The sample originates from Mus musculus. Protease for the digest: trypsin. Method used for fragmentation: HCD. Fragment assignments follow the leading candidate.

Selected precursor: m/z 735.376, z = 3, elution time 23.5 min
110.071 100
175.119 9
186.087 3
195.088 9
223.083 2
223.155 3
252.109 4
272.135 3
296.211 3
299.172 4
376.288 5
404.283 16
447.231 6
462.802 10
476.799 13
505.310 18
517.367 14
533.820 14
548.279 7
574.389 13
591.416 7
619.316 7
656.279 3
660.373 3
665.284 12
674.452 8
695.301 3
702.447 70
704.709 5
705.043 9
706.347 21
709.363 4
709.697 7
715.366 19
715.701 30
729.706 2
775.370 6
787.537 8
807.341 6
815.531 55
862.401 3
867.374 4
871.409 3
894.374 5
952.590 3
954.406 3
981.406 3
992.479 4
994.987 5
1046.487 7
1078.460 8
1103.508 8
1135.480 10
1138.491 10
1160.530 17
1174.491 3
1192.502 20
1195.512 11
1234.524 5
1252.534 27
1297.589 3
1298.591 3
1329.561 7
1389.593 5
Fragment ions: -
Match: unknown
Measured neutral mass: 2203.106 Da